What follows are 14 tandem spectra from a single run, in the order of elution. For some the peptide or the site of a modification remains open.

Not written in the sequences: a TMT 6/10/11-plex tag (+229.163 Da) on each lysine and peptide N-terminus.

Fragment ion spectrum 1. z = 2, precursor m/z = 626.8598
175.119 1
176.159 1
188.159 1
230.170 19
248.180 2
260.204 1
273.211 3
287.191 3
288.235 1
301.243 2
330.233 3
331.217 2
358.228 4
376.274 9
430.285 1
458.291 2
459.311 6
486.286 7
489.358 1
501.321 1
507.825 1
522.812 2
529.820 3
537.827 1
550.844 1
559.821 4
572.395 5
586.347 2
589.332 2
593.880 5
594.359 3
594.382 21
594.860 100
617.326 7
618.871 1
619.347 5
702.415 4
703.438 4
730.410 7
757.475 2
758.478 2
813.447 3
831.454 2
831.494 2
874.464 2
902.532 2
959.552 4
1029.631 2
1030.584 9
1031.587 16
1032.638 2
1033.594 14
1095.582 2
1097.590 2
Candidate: GAQMLM(+15.99)K
ID confidence: fairly high
Other candidates: none in contention
Modifications: oxidation on M6
Formula: C48[13C]8H99N11[15N]2O14S2
Explained intensity: 60%
Taxon: Drosophila melanogaster
Fragment annotation:
376.274  y1 +K
287.191  b1 +G
358.228  b2 +A
486.286  b3 +Q
617.326  b4 +M
730.410  b5 +L
459.311  y2-CH4SO
572.395  y3-CH4SO
703.438  y4-CH4SO
831.494  y5-CH4SO
902.532  y6-CH4SO
813.447  b6-CH4SO
330.233  a2
458.291  a3
589.332  a4
702.415  a5
594.860  prec-CH4SO^2+
230.170  tag ion

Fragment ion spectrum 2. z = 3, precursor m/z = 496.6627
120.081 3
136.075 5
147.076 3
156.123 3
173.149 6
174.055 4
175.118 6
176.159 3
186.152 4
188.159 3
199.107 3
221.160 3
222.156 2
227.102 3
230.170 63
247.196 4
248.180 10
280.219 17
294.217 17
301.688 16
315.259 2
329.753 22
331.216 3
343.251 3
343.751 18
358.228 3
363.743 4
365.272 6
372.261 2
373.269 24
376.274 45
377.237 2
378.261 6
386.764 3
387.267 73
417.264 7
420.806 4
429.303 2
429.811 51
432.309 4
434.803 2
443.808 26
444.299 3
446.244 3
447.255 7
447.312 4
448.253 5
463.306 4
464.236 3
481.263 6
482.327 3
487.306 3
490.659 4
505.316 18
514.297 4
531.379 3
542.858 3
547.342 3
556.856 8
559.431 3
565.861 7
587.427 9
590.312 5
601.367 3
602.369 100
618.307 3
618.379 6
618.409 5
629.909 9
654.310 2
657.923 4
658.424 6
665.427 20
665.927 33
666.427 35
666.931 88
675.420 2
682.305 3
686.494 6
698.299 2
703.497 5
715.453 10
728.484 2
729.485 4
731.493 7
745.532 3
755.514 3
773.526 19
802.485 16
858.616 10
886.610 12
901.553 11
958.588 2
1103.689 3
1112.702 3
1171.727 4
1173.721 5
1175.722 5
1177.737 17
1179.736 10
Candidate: KVSLPEK
ID confidence: high
Other candidates: none in contention
Modifications: only the fixed ones
Formula: C60[13C]12H125N12[15N]3O17
Explained intensity: 48%
Taxon: Drosophila melanogaster
Fragment annotation:
376.274  y1 +K
505.316  y2 +E
602.369  y3 +P
301.688  y3^2+
715.453  y4 +L
358.228  y4^2+
802.485  y5 +S
901.553  y6 +V
587.427  b1 +K
294.217  b1^2+
686.494  b2 +V
343.751  b2^2+
773.526  b3 +S
387.267  b3^2+
886.610  b4 +L
443.808  b4^2+
1112.702  b6 +PE
556.856  b6^2+
487.306  y2-H2O
755.514  b3-H2O
378.261  b3-H2O^2+
434.803  b4-H2O^2+
559.431  a1
745.532  a3
858.616  a4
490.659  prec-H2O^3+
199.107  int PE-CO
227.102  int PE
230.170  tag ion

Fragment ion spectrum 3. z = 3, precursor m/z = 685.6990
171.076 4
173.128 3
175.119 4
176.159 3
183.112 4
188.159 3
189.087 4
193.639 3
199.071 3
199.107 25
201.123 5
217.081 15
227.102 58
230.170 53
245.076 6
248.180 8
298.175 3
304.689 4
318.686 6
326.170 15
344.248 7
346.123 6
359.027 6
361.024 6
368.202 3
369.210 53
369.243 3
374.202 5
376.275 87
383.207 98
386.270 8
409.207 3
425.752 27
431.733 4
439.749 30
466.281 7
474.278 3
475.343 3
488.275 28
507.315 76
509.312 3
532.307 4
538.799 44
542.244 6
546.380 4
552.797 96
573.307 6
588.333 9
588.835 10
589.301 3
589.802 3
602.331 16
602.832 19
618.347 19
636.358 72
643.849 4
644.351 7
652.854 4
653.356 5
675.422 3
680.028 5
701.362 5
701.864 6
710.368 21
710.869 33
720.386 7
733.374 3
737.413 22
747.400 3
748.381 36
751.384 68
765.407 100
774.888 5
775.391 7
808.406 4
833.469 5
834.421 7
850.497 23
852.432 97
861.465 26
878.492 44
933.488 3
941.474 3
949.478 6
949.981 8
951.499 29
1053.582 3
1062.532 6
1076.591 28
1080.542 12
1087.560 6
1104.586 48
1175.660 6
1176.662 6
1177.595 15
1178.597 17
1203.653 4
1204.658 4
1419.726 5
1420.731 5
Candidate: RYSEIPEVTDEMK
ID confidence: high
Other candidates: none in contention
Modifications: only the fixed ones
Formula: C84[13C]8H149N19[15N]2O29S
Explained intensity: 81%
Taxon: Drosophila melanogaster
Fragment annotation:
376.275  y1 +K
507.315  y2 +M
751.384  y4 +DE
852.432  y5 +T
951.499  y6 +V
1080.542  y7 +E
1177.595  y8 +P
589.301  y8^2+
386.270  b1 +R
193.639  b1^2+
318.686  b3^2+ +YS
765.407  b4 +E
383.207  b4^2+
878.492  b5 +I
439.749  b5^2+
488.275  b6^2+ +P
1104.586  b7 +E
552.797  b7^2+
1203.653  b8 +V
602.331  b8^2+
652.854  b9^2+ +T
1419.726  b10 +D
710.368  b10^2+
774.888  b11^2+ +E
618.347  y3-H2O
733.374  y4-H2O
834.421  y5-H2O
933.488  y6-H2O
1062.532  y7-H2O
532.307  b2-NH3
747.400  b4-H2O
748.381  b4-NH3
374.202  b4-H2O^2+
861.465  b5-NH3
1087.560  b7-NH3
643.849  b9-H2O^2+
701.362  b10-H2O^2+
737.413  a4
850.497  a5
1076.591  a7
1175.660  a8
680.028  prec-NH3^3+
173.128  int VT-CO
183.112  int VT-H2O
189.087  int SE-CO
199.071  int SE-H2O
199.107  int PE-CO
201.123  int VT
217.081  int SE
227.102  int PE
245.076  int DE
326.170  int PEV
346.123  int TDE
542.244  int PEVTD
230.170  tag ion
589.802  y8^2+ 13C
602.832  b8^2+ 13C
644.351  b9-H2O^2+ 13C
653.356  b9^2+ 13C
701.864  b10-H2O^2+ 13C
710.869  b10^2+ 13C
775.391  b11^2+ 13C
1176.662  a8 13C
1178.597  y8 13C
1204.658  b8 13C
1420.731  b10 13C

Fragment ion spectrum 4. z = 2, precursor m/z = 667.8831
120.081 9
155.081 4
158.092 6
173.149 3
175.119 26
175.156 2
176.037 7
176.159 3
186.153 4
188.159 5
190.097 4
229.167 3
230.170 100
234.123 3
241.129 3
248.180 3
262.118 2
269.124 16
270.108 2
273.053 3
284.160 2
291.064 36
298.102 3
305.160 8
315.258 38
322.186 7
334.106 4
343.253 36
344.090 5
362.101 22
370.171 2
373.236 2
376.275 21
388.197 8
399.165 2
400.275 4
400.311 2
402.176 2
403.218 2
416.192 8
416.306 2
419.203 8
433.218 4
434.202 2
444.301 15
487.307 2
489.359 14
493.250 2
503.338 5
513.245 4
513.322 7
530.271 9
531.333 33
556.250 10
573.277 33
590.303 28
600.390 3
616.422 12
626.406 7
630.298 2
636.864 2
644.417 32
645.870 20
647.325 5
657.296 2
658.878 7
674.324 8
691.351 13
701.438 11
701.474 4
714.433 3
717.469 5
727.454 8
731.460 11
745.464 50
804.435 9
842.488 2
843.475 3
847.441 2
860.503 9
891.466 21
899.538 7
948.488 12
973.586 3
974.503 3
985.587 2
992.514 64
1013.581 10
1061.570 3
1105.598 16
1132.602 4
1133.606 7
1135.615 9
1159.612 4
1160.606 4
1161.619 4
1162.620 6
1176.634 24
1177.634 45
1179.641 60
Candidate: ITSITPGNFR
ID confidence: high
Other candidates: none in contention
Modifications: only the fixed ones
Formula: C57[13C]4H100N15[15N]O17
Explained intensity: 58%
Taxon: Drosophila melanogaster
Fragment annotation:
175.119  y1 +R
322.186  y2 +F
493.250  y4 +GN
590.303  y5 +P
691.351  y6 +T
804.435  y7 +I
891.466  y8 +S
992.514  y9 +T
343.253  b1 +I
444.301  b2 +T
531.333  b3 +S
644.417  b4 +I
745.464  b5 +T
899.538  b7 +PG
1013.581  b8 +N
158.092  y1-NH3
305.160  y2-NH3
419.203  y3-NH3
573.277  y5-NH3
674.324  y6-NH3
974.503  y9-H2O
513.322  b3-H2O
626.406  b4-H2O
727.454  b5-H2O
315.258  a1
416.306  a2
503.338  a3
616.422  a4
717.469  a5
985.587  a8
658.878  prec-H2O^2+
155.081  int PG
234.123  int NF-CO
262.118  int NF
269.124  int PGN
370.171  int TPGN
403.218  int TSIT
416.192  int PGNF
120.081  Imm-F
230.170  tag ion

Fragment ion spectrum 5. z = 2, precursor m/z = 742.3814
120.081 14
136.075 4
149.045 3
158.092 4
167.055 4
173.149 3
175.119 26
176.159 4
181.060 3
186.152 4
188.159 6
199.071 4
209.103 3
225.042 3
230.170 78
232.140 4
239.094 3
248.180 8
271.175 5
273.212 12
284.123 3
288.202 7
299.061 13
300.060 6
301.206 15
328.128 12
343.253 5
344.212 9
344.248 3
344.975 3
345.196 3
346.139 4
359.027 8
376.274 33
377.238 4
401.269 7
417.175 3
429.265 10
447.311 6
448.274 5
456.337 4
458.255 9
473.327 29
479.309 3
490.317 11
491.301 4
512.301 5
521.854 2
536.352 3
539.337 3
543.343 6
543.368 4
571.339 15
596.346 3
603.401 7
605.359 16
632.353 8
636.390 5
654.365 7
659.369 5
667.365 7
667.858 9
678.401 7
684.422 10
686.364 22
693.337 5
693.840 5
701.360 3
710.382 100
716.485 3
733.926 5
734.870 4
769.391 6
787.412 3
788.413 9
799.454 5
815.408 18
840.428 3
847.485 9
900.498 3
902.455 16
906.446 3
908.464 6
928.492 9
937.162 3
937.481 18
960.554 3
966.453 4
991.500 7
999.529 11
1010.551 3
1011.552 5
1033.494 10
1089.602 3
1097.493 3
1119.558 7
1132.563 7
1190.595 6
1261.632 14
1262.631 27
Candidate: AQM(+15.99)FENMVIR
ID confidence: fairly high
Other candidates: none in contention
Modifications: oxidation on M3
Formula: C61[13C]4H107N16[15N]O18S2
Explained intensity: 40%
Taxon: Drosophila melanogaster
Fragment annotation:
175.119  y1 +R
288.202  y2 +I
632.353  y5 +NMV
908.464  y7 +FE
301.206  b1 +A
429.265  b2 +Q
966.453  b6
1097.493  b7 +M
158.092  y1-NH3
271.175  y2-NH3
991.500  y8-CH4SO
1119.558  y9-CH4SO
512.301  b3-CH4SO
659.369  b4-CH4SO
788.413  b5-CH4SO
902.455  b6-CH4SO
1033.494  b7-CH4SO
1132.563  b8-CH4SO
273.212  a1
401.269  a2
710.382  prec-CH4SO^2+
120.081  Imm-F
230.170  tag ion

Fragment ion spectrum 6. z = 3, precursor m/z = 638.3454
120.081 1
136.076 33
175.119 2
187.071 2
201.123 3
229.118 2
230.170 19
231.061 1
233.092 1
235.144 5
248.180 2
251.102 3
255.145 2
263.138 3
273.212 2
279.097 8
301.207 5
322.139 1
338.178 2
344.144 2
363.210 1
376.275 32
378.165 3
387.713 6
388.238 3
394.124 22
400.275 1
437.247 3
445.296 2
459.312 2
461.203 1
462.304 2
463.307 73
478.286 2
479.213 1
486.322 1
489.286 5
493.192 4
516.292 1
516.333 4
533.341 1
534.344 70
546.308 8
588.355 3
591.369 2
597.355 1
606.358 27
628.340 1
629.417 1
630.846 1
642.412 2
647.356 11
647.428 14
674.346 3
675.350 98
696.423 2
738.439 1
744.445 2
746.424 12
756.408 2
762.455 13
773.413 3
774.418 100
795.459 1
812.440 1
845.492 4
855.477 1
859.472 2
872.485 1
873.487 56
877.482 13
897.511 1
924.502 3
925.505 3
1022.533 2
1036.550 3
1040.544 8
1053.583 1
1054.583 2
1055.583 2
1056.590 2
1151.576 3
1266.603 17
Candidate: ASTGEVVYDDLASK
ID confidence: high
Other candidates: none in contention
Modifications: only the fixed ones
Formula: C78[13C]8H139N17[15N]2O29
Explained intensity: 87%
Fragment annotation:
376.275  y1 +K
463.307  y2 +S
534.344  y3 +A
647.428  y4 +L
762.455  y5 +D
877.482  y6 +D
1040.544  y7 +Y
301.207  b1 +A
388.238  b2 +S
489.286  b3 +T
546.308  b4 +G
675.350  b5 +E
774.418  b6 +V
873.487  b7 +V
1036.550  b8 +Y
1151.576  b9 +D
1266.603  b10 +D
445.296  y2-H2O
516.333  y3-H2O
629.417  y4-H2O
744.445  y5-H2O
859.472  y6-H2O
1022.533  y7-H2O
756.408  b6-H2O
855.477  b7-H2O
273.212  a1
647.356  a5
746.424  a6
845.492  a7
187.071  int GE
201.123  int EV-CO
229.118  int EV
231.061  int DD
235.144  int VY-CO
251.102  int YD-CO
263.138  int VY
279.097  int YD
344.144  int DDL
378.165  int VYD
394.124  int YDD
493.192  int VYDD
136.076  Imm-Y
230.170  tag ion
Looks chimeric with: TFIFGEPTHEM(+15.99)K, 3+, precursor 637.67. Ions: b2 478.286, b3 591.369, b4 738.439, b5 795.459, b6 924.502

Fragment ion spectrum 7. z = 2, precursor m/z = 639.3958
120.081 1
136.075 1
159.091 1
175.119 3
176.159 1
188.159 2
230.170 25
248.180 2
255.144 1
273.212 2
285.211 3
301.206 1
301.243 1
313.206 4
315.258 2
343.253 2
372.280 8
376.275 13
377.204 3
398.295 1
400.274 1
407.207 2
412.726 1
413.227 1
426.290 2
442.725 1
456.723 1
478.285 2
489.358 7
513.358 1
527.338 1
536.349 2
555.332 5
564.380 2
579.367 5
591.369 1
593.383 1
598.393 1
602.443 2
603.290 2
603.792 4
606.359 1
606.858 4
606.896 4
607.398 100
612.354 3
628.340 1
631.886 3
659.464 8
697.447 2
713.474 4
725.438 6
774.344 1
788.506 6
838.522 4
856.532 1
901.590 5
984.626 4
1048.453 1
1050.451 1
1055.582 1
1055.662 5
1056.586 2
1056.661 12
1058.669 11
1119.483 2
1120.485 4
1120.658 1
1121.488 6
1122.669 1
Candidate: M(+15.99)IEGILK
ID confidence: fairly high
Other candidates: none in contention
Modifications: oxidation on M1
Formula: C52[13C]8H106N10[15N]2O15S
Explained intensity: 57%
Taxon: Drosophila melanogaster
Fragment annotation:
376.275  y1 +K
489.358  y2 +L
602.443  y3 +I
659.464  y4 +G
788.506  y5 +E
901.590  y6 +I
377.204  b1 +M(+15.99)
426.290  b2-CH4SO
555.332  b3-CH4SO
612.354  b4-CH4SO
725.438  b5-CH4SO
838.522  b6-CH4SO
607.398  prec-CH4SO^2+
230.170  tag ion

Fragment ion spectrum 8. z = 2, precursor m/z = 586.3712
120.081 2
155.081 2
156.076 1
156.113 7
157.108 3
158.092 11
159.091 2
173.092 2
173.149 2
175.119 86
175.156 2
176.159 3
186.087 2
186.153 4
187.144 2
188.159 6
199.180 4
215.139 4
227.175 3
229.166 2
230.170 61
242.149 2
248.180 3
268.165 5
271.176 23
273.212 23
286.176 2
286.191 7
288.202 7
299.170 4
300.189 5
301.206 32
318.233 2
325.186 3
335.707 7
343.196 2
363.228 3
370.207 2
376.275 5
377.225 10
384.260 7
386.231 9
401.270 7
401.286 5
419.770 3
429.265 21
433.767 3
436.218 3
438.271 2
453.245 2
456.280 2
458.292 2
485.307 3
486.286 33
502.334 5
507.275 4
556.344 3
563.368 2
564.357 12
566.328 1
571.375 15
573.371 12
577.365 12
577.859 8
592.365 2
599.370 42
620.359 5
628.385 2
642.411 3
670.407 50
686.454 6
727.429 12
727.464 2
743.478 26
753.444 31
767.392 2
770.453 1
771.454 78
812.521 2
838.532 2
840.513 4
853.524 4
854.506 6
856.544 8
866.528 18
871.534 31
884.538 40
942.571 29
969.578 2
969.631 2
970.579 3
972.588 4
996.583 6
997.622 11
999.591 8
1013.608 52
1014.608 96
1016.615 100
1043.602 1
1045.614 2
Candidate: AQGIATLLR
ID confidence: high
Other candidates: none in contention
Modifications: only the fixed ones
Formula: C49[13C]4H95N14[15N]O14
Explained intensity: 63%
Taxon: Drosophila melanogaster
Fragment annotation:
175.119  y1 +R
288.202  y2 +L
401.286  y3 +L
502.334  y4 +T
573.371  y5 +A
686.454  y6 +I
743.478  y7 +G
871.534  y8 +Q
301.206  b1 +A
429.265  b2 +Q
486.286  b3 +G
599.370  b4 +I
670.407  b5 +A
771.454  b6 +T
884.538  b7 +L
997.622  b8 +L
157.108  y1-H2O
158.092  y1-NH3
271.176  y2-NH3
384.260  y3-NH3
485.307  y4-NH3
556.344  y5-NH3
853.524  y8-H2O
854.506  y8-NH3
753.444  b6-H2O
866.528  b7-H2O
273.212  a1
401.270  a2
458.292  a3
571.375  a4
642.411  a5
856.544  a7
969.631  a8
577.365  prec-H2O^2+
577.859  prec-NH3^2+
155.081  int AT-H2O
173.092  int AT
186.087  int QG
187.144  int TL-CO
199.180  int LL-CO
215.139  int TL
227.175  int LL
242.149  int GIA
268.165  int IAT-H2O
286.176  int IAT
299.170  int QGI
343.196  int GIAT
370.207  int QGIA
230.170  tag ion

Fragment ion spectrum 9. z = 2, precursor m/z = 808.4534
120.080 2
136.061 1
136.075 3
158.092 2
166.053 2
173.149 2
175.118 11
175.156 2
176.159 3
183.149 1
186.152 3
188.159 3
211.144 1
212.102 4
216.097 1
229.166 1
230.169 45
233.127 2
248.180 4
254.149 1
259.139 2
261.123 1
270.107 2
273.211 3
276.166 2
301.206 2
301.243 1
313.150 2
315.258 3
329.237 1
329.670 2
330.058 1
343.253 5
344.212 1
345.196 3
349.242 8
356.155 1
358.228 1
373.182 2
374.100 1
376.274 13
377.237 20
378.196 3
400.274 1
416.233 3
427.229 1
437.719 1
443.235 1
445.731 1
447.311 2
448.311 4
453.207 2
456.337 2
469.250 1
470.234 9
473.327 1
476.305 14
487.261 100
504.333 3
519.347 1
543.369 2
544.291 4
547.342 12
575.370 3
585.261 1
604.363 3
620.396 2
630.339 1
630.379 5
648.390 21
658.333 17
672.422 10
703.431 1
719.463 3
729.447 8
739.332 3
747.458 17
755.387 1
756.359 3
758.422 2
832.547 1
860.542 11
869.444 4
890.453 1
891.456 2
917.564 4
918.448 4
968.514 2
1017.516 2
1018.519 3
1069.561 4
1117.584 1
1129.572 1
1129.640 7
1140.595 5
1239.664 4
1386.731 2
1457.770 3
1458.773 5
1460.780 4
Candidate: FVATVIGPDPNTR
ID confidence: high
Other candidates: none in contention
Modifications: only the fixed ones
Formula: C70[13C]4H119N18[15N]O21
Explained intensity: 68%
Taxon: Drosophila melanogaster
Fragment annotation:
175.118  y1 +R
276.166  y2 +T
487.261  y4 +PN
756.359  y7 +GPD
869.444  y8 +I
968.514  y9 +V
1069.561  y10 +T
1140.595  y11 +A
1239.664  y12 +V
377.237  b1 +F
476.305  b2 +V
547.342  b3 +A
648.390  b4 +T
747.458  b5 +V
860.542  b6 +I
917.564  b7 +G
1129.640  b9 +PD
158.092  y1-NH3
259.139  y2-NH3
373.182  y3-NH3
469.250  y4-H2O
470.234  y4-NH3
585.261  y5-NH3
739.332  y7-NH3
630.379  b4-H2O
729.447  b5-H2O
349.242  a1
448.311  a2
519.347  a3
620.396  a4
719.463  a5
832.547  a6
212.102  int PN
216.097  int NT
270.107  int GPD
313.150  int PNT
120.080  Imm-F
230.169  tag ion

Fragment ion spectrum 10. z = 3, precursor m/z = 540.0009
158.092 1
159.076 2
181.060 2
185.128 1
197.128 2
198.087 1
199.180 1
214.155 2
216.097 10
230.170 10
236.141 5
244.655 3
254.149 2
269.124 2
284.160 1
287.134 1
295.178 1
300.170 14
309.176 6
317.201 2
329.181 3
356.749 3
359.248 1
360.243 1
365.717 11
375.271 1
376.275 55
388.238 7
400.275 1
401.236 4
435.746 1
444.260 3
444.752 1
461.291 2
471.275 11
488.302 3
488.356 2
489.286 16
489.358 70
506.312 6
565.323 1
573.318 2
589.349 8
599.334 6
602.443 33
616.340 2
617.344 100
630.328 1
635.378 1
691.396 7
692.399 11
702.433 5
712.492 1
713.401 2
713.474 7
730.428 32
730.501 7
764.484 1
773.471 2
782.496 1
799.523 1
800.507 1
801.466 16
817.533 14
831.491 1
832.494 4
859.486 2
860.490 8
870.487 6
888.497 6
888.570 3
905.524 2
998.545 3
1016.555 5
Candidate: FAPQLTELLK
ID confidence: low
Other candidates: none in contention
Fragment annotation:
376.275  y1 +K
489.358  y2 +L
602.443  y3 +L
1016.555  b7
359.248  y1-NH3
713.474  y4-H2O
870.487  b6-NH3
998.545  b7-H2O
230.170  tag ion

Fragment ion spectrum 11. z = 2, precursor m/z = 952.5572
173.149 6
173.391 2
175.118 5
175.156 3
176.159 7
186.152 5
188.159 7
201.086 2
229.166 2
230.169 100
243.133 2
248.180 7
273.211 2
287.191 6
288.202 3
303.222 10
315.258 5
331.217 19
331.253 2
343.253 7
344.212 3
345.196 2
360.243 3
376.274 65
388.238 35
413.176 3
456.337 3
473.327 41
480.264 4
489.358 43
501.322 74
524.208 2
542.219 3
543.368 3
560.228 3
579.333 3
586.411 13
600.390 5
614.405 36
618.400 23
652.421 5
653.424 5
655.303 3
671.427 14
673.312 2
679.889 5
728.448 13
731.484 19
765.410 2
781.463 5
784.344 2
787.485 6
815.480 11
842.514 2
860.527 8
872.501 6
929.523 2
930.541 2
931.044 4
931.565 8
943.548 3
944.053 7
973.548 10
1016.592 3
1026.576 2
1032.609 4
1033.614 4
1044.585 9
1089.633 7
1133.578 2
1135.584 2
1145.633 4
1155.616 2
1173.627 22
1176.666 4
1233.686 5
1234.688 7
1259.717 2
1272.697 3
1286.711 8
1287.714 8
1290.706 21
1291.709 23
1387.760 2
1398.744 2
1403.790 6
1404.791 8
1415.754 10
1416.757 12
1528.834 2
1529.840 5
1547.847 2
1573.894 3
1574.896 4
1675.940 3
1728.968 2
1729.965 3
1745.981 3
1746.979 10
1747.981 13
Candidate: TGLIGGSGTAEIELK
ID confidence: high
Other candidates: none in contention
Modifications: only the fixed ones
Formula: C78[13C]8H148N18[15N]2O27
Explained intensity: 81%
Taxon: Drosophila melanogaster
Fragment annotation:
376.274  y1 +K
489.358  y2 +L
618.400  y3 +E
731.484  y4 +I
860.527  y5 +E
931.565  y6 +A
1032.609  y7 +T
1089.633  y8 +G
1176.666  y9 +S
1233.686  y10 +G
1290.706  y11 +G
1403.790  y12 +I
1573.894  y14 +GL
331.217  b1 +T
388.238  b2 +G
501.322  b3 +L
614.405  b4 +I
671.427  b5 +G
728.448  b6 +G
815.480  b7 +S
872.501  b8 +G
973.548  b9 +T
1044.585  b10 +A
1173.627  b11 +E
1286.711  b12 +I
1415.754  b13 +E
1528.834  b14 +L
600.390  y3-H2O
842.514  y5-H2O
1272.697  y11-H2O
1026.576  b10-H2O
1155.616  b11-H2O
303.222  a1
360.243  a2
473.327  a3
586.411  a4
787.485  a7
1016.592  a10
1145.633  a11
1387.760  a13
943.548  prec-H2O^2+
201.086  int AE
243.133  int EI
230.169  tag ion
944.053  prec-H2O^2+ 13C
1033.614  y7 13C
1234.688  y10 13C
1287.714  b12 13C
1291.709  y11 13C
1404.791  y12 13C
1416.757  b13 13C
1574.896  y14 13C

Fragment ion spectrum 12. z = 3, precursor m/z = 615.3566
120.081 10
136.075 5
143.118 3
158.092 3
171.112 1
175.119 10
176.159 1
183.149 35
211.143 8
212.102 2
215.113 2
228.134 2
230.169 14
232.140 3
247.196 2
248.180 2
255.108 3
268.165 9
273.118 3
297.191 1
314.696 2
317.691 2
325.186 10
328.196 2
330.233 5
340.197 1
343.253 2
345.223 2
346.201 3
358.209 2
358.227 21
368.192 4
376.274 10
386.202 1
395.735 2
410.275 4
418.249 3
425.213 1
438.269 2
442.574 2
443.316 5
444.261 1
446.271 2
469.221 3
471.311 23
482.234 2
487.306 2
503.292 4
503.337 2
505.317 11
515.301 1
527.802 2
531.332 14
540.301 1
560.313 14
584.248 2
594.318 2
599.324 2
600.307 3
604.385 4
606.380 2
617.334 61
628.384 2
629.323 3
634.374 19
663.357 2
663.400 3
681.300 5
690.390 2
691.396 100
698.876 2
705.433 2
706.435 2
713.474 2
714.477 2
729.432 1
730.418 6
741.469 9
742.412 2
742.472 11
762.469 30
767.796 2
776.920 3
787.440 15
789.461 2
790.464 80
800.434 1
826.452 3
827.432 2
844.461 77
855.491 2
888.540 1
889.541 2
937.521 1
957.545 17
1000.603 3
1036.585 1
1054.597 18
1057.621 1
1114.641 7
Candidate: QIYGVPIGGIGGGTIGR
ID confidence: high
Other candidates: none in contention
Modifications: only the fixed ones
Formula: C80[13C]4H139N22[15N]O23
Explained intensity: 79%
Fragment annotation:
175.119  y1 +R
232.140  y2 +G
345.223  y3 +I
446.271  y4 +T
503.292  y5 +G
560.313  y6 +G
617.334  y7 +G
730.418  y8 +I
787.440  y9 +G
844.461  y10 +G
957.545  y11 +I
1054.597  y12 +P
527.802  y12^2+
358.227  b1 +Q
471.311  b2 +I
634.374  b3 +Y
691.396  b4 +G
790.464  b5 +V
1000.603  b7 +PI
1057.621  b8 +G
1114.641  b9 +G
158.092  y1-NH3
215.113  y2-NH3
328.196  y3-NH3
599.324  y7-H2O
600.307  y7-NH3
826.452  y10-H2O
827.432  y10-NH3
1036.585  y12-H2O
330.233  a1
443.316  a2
606.380  a3
663.400  a4
762.469  a5
143.118  int IG-CO
171.112  int IG
183.149  int PI-CO
211.143  int PI
228.134  int IGG
268.165  int PIG
273.118  int GGGT
325.186  int PIGG
438.269  int PIGGI
136.075  Imm-Y
230.169  tag ion

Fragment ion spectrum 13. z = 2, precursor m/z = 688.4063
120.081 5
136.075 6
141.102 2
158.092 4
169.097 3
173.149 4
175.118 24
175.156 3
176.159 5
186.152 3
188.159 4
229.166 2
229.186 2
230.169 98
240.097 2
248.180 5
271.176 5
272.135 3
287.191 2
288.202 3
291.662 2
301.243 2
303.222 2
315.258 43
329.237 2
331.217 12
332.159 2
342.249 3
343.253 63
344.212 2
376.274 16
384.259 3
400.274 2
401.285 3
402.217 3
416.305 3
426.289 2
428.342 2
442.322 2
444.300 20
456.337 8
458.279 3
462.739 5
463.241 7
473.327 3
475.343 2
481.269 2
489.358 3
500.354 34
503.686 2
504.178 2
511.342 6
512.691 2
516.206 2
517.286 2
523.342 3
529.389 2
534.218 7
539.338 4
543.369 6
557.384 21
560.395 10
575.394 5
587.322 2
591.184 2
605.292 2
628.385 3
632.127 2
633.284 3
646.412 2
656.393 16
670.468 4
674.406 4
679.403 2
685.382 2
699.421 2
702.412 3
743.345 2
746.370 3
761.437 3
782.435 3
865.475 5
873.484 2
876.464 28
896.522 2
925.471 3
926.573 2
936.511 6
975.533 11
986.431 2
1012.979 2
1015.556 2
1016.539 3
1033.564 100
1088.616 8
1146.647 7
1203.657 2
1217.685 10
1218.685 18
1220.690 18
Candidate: LPAYSDVLLR
ID confidence: high
Other candidates: none in contention
Modifications: only the fixed ones
Formula: C61[13C]4H107N14[15N]O17
Explained intensity: 63%
Fragment annotation:
175.118  y1 +R
288.202  y2 +L
401.285  y3 +L
500.354  y4 +V
702.412  y6 +SD
865.475  y7 +Y
936.511  y8 +A
1033.564  y9 +P
517.286  y9^2+
343.253  b1 +L
511.342  b3 +PA
674.406  b4 +Y
761.437  b5 +S
876.464  b6 +D
975.533  b7 +V
1088.616  b8 +L
158.092  y1-NH3
271.176  y2-NH3
384.259  y3-NH3
685.382  y6-NH3
1015.556  y9-H2O
1016.539  y9-NH3
656.393  b4-H2O
315.258  a1
646.412  a4
679.403  prec-H2O^2+
141.102  int PA-CO
169.097  int PA
332.159  int PAY
534.218  int PAYSD
633.284  int PAYSDV
136.075  Imm-Y
230.169  tag ion

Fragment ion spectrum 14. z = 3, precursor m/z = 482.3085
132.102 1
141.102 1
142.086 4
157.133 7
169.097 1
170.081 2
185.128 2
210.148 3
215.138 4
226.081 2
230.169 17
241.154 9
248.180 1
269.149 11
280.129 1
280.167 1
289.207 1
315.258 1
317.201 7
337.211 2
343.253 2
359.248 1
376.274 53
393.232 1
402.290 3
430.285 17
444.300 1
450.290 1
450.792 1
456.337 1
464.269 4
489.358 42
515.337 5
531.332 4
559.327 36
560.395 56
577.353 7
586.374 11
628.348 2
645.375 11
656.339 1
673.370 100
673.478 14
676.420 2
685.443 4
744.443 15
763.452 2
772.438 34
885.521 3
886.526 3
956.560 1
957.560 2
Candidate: SLENVLAIK
ID confidence: high
Other candidates: none in contention
Modifications: only the fixed ones
Formula: C60[13C]8H119N13[15N]2O18
Explained intensity: 83%
Taxon: Drosophila melanogaster
Fragment annotation:
376.274  y1 +K
489.358  y2 +I
560.395  y3 +A
673.478  y4 +L
317.201  b1 +S
430.285  b2 +L
559.327  b3 +E
673.370  b4 +N
772.438  b5 +V
885.521  b6 +L
956.560  b7 +A
359.248  y1-NH3
656.339  b4-NH3
289.207  a1
402.290  a2
531.332  a3
645.375  a4
744.443  a5
157.133  int LA-CO
185.128  int LA
230.169  tag ion
886.526  b6 13C

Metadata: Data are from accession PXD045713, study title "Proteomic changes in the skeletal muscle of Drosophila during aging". The sample was taken from Drosophila melanogaster. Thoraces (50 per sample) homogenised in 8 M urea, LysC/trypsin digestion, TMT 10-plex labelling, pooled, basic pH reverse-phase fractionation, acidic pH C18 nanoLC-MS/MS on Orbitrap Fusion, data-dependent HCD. Conditions of this sample: run type: fraction series; strain: w1118; material: thorax (skeletal muscle), male; mixed conditions: age 1 week and 8 weeks; fraction: 5. The proteins underwent trypsin digestion. Instrument: Orbitrap Fusion (fragmentation by HCD).